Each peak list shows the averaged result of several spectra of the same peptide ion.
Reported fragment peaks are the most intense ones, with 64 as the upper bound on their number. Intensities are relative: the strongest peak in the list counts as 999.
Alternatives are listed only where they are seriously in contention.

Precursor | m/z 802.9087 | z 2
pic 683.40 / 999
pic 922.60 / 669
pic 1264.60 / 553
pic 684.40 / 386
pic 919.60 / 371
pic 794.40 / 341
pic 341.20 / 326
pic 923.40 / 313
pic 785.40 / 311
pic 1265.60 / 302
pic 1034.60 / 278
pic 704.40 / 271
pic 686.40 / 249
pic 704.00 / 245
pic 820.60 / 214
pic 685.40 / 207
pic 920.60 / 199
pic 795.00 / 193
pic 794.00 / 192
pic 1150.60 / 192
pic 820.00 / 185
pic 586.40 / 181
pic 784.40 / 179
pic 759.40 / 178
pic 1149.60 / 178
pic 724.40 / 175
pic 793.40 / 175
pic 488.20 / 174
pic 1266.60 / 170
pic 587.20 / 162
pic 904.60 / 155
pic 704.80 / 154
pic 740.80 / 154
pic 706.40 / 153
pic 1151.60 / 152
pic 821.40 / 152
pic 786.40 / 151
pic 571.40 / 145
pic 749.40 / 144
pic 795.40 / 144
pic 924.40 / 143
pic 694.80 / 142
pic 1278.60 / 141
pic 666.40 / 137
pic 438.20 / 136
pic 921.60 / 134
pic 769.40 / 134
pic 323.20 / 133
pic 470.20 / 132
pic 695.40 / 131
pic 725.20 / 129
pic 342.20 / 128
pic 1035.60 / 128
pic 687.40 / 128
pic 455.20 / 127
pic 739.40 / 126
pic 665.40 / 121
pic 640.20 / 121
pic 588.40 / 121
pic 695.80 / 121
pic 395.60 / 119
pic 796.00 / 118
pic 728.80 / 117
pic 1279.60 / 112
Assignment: VVKEDDVHPMNPPK
Reliability: firm
Molecular formula: C70H113N19O22S | Monoisotopic mass: 1603.8028 Da | Cleavages seen: 10 of 13 | Order not fixed by the main ion series: P12-K14
Explained peaks: y3-H2O at 323.20 | y3 at 341.20 | b4-H2O or y4-NH3 at 438.20 | y4 at 455.20 | b5 at 571.40 | y5 at 586.40 | y6-H2O at 665.40 | y6-NH3 at 666.40 | y6 at 683.40 | y6+i at 684.40 | b6 at 686.40 | b6+i at 687.40 | y12²⁺ at 704.00 | b7 at 785.40 | b7+i at 786.40 | precursor-H2O²⁺ at 794.40 | y7 at 820.60 | b8-H2O at 904.60 | y8 at 919.60 | y8+i at 920.60 | b8 at 922.60 | b8+i at 923.40 | y9 at 1034.60 | y9+i at 1035.60 | y10 at 1149.60 | b10 at 1150.60 | b10+i at 1151.60 | b11 at 1264.60 | b11+i at 1265.60 | y11 at 1278.60 | y11+i at 1279.60

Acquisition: Sample from Danio rerio. Peptides were fragmented with CID. The fragment scans are low resolution (about ±0.5 m/z).